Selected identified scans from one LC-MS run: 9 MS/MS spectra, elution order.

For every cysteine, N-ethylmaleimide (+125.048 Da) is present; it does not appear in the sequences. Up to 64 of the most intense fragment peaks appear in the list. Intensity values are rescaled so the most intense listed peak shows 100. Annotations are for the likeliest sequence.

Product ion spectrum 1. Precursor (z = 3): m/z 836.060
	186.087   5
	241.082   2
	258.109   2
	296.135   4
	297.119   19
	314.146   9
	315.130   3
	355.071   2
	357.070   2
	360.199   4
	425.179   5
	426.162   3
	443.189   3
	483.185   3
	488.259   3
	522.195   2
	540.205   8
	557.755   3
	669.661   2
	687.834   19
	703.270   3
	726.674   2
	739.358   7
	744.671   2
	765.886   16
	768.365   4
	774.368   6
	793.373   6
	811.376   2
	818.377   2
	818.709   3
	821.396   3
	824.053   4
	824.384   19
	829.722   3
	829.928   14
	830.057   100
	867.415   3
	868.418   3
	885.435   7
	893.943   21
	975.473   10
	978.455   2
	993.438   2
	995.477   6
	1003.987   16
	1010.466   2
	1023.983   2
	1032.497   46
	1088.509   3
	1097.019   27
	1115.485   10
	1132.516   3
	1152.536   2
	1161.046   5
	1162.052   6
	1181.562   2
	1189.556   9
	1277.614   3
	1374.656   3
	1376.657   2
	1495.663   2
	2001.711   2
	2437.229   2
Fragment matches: {"830.06": "precursor-H2O+++", "1032.50": "y19++", "1097.02": "y20++", "893.94": "y16++", "687.83": "y13++", "297.12": "b3-NH3", "765.89": "y14++", "1003.99": "y18++", "975.47": "y17++", "1115.49": "b10-NH3", "1189.56": "y22++", "314.15": "b3", "540.21": "b6-NH3", "739.36": "y7", "885.44": "y16-NH3++", "774.37": "y21+++", "995.48": "y9", "793.37": "y22+++", "1161.05": "y21++", "425.18": "b4-H2O", "186.09": "b2", "296.14": "b3-H2O", "360.20": "y3", "488.26": "y4", "821.40": "y15-NH3++", "1277.61": "y12", "426.16": "b4-NH3", "483.19": "b5-NH3", "557.76": "b10-H2O++", "703.27": "b7-NH3", "315.13": "internal-GQE", "1088.51": "y20-NH3++", "1132.52": "b10", "443.19": "b4", "867.42": "y8", "1374.66": "y13", "258.11": "internal-QE", "1023.98": "y19-NH3++", "978.46": "y9-NH3", "811.38": "b15-H2O++", "1152.54": "y21-NH3++"}
Top candidate: QGQEGGYQQRPPGQQQGGHQQGR - 0.99
Modified residues: none | Species: Drosophila melanogaster

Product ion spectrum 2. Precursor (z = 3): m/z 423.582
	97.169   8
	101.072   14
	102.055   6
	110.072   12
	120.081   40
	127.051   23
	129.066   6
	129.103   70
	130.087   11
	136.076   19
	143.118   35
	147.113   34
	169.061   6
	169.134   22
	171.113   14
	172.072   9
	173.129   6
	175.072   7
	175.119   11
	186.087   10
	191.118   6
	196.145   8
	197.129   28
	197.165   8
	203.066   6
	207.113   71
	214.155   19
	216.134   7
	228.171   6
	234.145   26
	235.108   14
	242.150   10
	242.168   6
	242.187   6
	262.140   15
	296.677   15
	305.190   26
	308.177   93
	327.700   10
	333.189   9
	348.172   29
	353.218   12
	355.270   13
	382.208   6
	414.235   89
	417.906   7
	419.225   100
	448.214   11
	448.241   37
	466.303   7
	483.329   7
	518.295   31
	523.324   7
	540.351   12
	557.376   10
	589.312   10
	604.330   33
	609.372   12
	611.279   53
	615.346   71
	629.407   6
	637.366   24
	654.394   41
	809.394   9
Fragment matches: {"419.23": "y4", "308.18": "y6++", "615.35": "y6", "129.10": "y1-H2O", "654.39": "b6", "147.11": "y1", "518.30": "y5", "234.15": "y2", "637.37": "b6-NH3", "169.13": "b3-H2O++", "101.07": "imm(Q)", "355.27": "b3", "540.35": "b5", "130.09": "y1-NH3", "327.70": "b6++", "216.13": "y2-H2O", "483.33": "b4", "417.91": "precursor-NH3+++", "466.30": "b4-NH3", "523.32": "b5-NH3", "242.17": "b4++", "382.21": "internal-PVGQ", "242.19": "b2"}
Top candidate: KLLQGNPVGQSK - 0.99
Modified residues: none | Species: Drosophila melanogaster

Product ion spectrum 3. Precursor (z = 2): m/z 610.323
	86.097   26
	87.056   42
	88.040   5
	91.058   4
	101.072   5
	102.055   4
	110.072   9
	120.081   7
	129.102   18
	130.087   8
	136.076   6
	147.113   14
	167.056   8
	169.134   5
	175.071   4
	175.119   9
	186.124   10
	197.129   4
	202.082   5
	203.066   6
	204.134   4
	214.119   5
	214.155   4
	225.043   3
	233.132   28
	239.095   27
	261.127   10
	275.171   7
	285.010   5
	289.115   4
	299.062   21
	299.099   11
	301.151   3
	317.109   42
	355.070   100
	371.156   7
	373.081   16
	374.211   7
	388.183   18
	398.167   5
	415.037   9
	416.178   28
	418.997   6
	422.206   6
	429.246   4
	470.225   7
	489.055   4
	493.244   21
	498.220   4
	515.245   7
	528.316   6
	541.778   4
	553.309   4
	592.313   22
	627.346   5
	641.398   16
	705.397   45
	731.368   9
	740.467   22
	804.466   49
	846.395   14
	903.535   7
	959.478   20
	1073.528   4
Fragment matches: {"804.47": "y8", "705.40": "y7", "87.06": "imm(N)", "317.11": "b3", "416.18": "b4", "86.10": "imm(L/I)", "740.47": "y8-CH4SO", "592.31": "y6", "493.24": "y5", "388.18": "a4", "129.10": "y1-H2O", "641.40": "y7-CH4SO", "147.11": "y1", "299.10": "b3-H2O", "186.12": "y2-H2O", "130.09": "y1-NH3", "515.25": "b5", "903.54": "y9", "275.17": "y3", "422.21": "y4", "203.07": "b2", "528.32": "y6-CH4SO", "88.04": "a1", "398.17": "b4-H2O", "289.12": "a3", "429.25": "y5-CH4SO", "498.22": "b5-NH3", "175.07": "a2", "204.13": "y2", "1073.53": "b11", "301.15": "internal-SNV"}
Top candidate: DSNVVLVAM(ox)AGK - 0.99
Modified residues: oxidation on M9
Probably co-isolated: M(ox)ILDGEIQER, charge 2, m/z 610.30; its peaks: y1 175.12, b2 261.13, b3 374.21, y6 731.37, y7 846.40, y8 959.48

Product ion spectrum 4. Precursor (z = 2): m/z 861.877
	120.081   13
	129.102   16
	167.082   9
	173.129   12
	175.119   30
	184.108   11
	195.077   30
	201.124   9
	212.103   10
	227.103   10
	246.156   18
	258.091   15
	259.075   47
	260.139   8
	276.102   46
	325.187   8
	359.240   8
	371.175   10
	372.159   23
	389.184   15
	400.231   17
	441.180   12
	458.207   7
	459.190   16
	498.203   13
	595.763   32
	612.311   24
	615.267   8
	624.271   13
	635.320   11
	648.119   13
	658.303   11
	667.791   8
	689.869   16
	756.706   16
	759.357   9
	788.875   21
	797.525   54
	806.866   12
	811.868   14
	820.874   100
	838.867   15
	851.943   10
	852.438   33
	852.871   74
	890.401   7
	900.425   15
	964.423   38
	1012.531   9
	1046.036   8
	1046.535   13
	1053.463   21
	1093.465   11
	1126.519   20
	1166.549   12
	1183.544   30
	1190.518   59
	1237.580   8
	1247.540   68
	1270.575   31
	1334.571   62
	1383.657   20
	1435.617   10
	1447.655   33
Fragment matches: {"852.87": "precursor-H2O++", "1247.54": "y10", "1334.57": "y11", "1190.52": "y9", "259.08": "b2-NH3", "276.10": "b2", "964.42": "y7", "1447.66": "y12", "595.76": "y9++", "1270.58": "y11-CH4SO", "1183.54": "y10-CH4SO", "175.12": "y1", "372.16": "b3-NH3", "1126.52": "y9-CH4SO", "1383.66": "y12-CH4SO", "246.16": "y2", "459.19": "b4-NH3", "900.43": "y7-CH4SO", "389.18": "b3", "258.09": "b2-H2O", "624.27": "y10++", "635.32": "y5", "1093.47": "y8", "371.18": "b3-H2O", "212.10": "b2-CH4SO", "227.10": "internal-PE", "325.19": "b3-CH4SO", "359.24": "y3", "667.79": "y11++", "615.27": "y10-H2O++", "458.21": "b4-H2O"}
Top candidate: QM(ox)LSGPETCEM(ox)IAR - 0.99
Modified residues: oxidation on M2 and oxidation on M11 | Species: Drosophila melanogaster
Probably co-isolated: VTANTAIYYDPDPQR, charge 2, m/z 862.42; its peaks: b2 201.12, y3 400.23, y5 612.31, y7 890.40, y8 1053.46, y9 1166.55, y10 1237.58

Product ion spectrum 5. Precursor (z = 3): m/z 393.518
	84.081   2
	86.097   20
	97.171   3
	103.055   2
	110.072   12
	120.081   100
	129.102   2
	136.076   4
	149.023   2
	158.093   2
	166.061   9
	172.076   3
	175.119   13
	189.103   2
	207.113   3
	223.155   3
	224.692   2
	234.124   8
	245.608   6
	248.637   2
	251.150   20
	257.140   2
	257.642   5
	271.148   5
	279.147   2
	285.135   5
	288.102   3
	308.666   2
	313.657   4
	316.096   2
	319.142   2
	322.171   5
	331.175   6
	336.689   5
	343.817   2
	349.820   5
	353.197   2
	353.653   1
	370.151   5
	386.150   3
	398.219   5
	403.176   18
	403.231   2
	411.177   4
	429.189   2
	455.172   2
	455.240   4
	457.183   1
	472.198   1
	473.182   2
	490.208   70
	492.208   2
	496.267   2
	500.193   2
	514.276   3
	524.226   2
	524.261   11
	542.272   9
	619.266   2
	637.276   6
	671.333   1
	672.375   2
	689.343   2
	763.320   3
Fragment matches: {"120.08": "imm(F)", "490.21": "y3", "86.10": "imm(L/I)", "251.15": "b2", "403.18": "y2", "175.12": "y1", "110.07": "imm(H)", "524.26": "b5-H2O", "542.27": "b5", "637.28": "y4", "245.61": "y3++", "398.22": "b3", "285.14": "internal-HF", "455.24": "b4", "514.28": "a5", "223.16": "a2", "288.10": "internal-SC-CO", "386.15": "y2-NH3", "763.32": "y6-H2O", "473.18": "y3-NH3", "316.10": "internal-SC", "319.14": "y4++", "158.09": "y1-NH3", "429.19": "internal-HFGS", "689.34": "b6", "257.14": "internal-HF-CO", "524.23": "y8-H2O++", "619.27": "y4-H2O", "472.20": "y3-H2O", "353.65": "y5-H2O++", "671.33": "b6-H2O"}
Top candidate: IHFGSFSCR - 0.99
Modified residues: only the fixed ones | Species: Drosophila melanogaster

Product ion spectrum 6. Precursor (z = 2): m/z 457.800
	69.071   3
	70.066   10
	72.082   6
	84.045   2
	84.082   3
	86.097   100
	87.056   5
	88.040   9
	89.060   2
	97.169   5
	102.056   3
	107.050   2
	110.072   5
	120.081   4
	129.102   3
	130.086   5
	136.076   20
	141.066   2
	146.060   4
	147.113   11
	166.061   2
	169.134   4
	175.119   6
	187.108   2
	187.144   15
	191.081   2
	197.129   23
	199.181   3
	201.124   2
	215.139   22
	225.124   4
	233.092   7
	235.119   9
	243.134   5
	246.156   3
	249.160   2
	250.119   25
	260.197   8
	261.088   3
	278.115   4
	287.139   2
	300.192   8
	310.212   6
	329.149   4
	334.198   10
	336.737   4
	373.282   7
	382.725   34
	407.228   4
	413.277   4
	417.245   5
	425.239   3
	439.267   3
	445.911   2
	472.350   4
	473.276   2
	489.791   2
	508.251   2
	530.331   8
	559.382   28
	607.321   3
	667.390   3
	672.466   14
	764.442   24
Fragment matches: {"86.10": "imm(L/I)", "559.38": "y5", "215.14": "a2", "672.47": "y6", "147.11": "y1", "260.20": "y2", "300.19": "internal-ISV", "373.28": "y3", "72.08": "imm(V)", "243.13": "b2", "130.09": "y1-NH3", "413.28": "internal-LISV", "472.35": "y4", "225.12": "b2-H2O", "336.74": "y6++", "102.06": "a1", "129.10": "y1-H2O", "425.24": "b4-H2O", "84.08": "imm(K-NH3)", "201.12": "internal-IS", "84.05": "imm(E-H2O)", "187.11": "internal-SV"}
Top candidate: ELISVLIK - 0.99
Modified residues: none | Species: Drosophila melanogaster
Probably co-isolated: NYITIPHILER, charge 3, m/z 456.93; its peaks: y1 175.12, b2 278.12, y3 417.25, y4 530.33, y5 667.39, y6 764.44

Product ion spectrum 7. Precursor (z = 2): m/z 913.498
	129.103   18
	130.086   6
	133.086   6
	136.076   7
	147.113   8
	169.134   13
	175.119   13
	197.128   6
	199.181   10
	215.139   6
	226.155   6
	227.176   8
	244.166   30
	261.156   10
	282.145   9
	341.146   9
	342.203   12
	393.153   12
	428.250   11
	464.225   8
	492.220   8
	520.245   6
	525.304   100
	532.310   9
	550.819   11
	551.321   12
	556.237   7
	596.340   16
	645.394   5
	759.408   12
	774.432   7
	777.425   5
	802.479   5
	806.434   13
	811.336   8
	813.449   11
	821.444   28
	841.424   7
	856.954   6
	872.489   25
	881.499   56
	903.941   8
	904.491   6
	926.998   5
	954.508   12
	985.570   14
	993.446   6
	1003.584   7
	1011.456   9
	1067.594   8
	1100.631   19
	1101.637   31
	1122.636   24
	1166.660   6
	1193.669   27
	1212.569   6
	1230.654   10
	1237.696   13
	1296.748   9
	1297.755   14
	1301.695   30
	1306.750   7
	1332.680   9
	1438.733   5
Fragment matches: {"525.30": "y5", "881.50": "precursor-CH4SO++", "244.17": "y2", "1301.70": "b12", "1193.67": "y11", "872.49": "y8", "1122.64": "y10", "129.10": "y1-H2O", "596.34": "y6", "985.57": "y9", "806.43": "y15++", "1237.70": "b12-CH4SO", "954.51": "b9", "759.41": "y7", "428.25": "y4", "1230.65": "b11", "199.18": "internal-LL-CO", "282.15": "internal-PPS", "227.18": "internal-LL", "1067.59": "b10", "147.11": "y1", "136.08": "imm(Y)", "841.42": "b8", "1306.75": "y12", "774.43": "y15-CH4SO++", "226.16": "y2-H2O", "904.49": "precursor-H2O++", "215.14": "b2", "197.13": "b2-H2O", "520.25": "b5", "130.09": "y1-NH3", "1166.66": "b11-CH4SO", "856.95": "y16++", "777.43": "b8-CH4SO"}
Top candidate: LTSM(ox)ALAHLLYAPPSPK - 0.99
Modified residues: oxidation on M4 | Species: Drosophila melanogaster

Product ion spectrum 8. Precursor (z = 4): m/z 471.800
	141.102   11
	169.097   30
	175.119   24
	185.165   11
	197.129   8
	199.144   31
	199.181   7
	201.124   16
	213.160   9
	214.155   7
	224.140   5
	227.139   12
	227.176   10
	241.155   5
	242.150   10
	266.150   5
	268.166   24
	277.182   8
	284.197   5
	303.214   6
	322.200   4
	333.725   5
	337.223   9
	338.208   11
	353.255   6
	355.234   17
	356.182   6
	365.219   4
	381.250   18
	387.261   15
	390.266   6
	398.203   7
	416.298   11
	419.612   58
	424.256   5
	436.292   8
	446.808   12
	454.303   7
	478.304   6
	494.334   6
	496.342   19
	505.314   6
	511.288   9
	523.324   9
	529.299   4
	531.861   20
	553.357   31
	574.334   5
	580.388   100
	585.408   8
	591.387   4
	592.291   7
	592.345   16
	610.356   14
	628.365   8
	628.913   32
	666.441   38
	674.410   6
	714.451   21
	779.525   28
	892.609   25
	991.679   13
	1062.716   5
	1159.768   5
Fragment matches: {"580.39": "y10++", "419.61": "y11+++", "666.44": "y5", "628.91": "y11++", "553.36": "y4", "169.10": "internal-PA", "779.53": "y6", "892.61": "y7", "268.17": "internal-PAV", "175.12": "y1", "531.86": "y9++", "496.34": "y8++", "381.25": "internal-PAVL", "355.23": "b3", "387.26": "y10+++", "610.36": "b6-H2O", "991.68": "y8", "446.81": "y7++", "416.30": "y3", "338.21": "b3-NH3", "185.17": "internal-LV-CO", "141.10": "internal-PA-CO", "227.18": "internal-LL", "242.15": "b2", "523.32": "b5-H2O", "337.22": "b3-H2O", "213.16": "internal-LV", "277.18": "y4++", "628.37": "b6", "436.29": "b4-H2O", "454.30": "b4", "199.18": "internal-LL-CO", "214.16": "a2", "303.21": "y2", "390.27": "y6++", "494.33": "internal-PAVLI", "478.30": "internal-PPAVL", "224.14": "b2-H2O", "284.20": "internal-AVL", "1159.77": "y10", "1062.72": "y9", "333.73": "y5++", "266.15": "internal-PPA", "365.22": "internal-PPAV", "591.39": "internal-PPAVLI"}
Top candidate: QLLVSSPPAVLILHLKR - 0.99
Modified residues: none | Species: Drosophila melanogaster

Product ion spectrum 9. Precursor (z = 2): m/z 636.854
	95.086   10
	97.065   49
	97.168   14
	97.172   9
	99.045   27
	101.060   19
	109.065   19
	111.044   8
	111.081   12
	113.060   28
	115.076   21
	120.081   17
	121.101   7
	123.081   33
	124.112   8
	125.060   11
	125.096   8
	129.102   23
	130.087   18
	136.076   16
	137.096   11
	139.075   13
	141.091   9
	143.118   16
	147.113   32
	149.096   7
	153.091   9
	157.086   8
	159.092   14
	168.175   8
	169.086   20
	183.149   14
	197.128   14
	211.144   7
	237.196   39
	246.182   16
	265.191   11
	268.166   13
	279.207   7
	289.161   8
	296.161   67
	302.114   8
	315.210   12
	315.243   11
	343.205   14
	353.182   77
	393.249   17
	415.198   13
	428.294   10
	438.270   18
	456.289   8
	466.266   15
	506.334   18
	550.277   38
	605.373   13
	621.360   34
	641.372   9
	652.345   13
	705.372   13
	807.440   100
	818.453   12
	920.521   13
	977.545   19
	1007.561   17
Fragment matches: {"807.44": "y6", "353.18": "b4", "296.16": "b3", "621.36": "y5", "147.11": "y1", "129.10": "y1-H2O", "977.55": "y8", "506.33": "y4", "438.27": "a5", "130.09": "y1-NH3", "393.25": "y3", "120.08": "imm(F)", "246.18": "y2", "466.27": "b5", "159.09": "imm(W)", "197.13": "a2", "652.35": "b6", "920.52": "y7", "415.20": "internal-LWD", "268.17": "a3", "302.11": "internal-WD"}
Top candidate: (pyro)-QLAGLWDLFVK - 0.99
Modified residues: cyclisation to pyroglutamate on the N-terminus

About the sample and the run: Sample species: Drosophila melanogaster. Recorded for this sample: strain: S2R+; material: cells; genotype: control knockdown (lacZ dsRNA). Proteins were proteolysed with trypsin. Measured on Q Exactive Plus (HCD).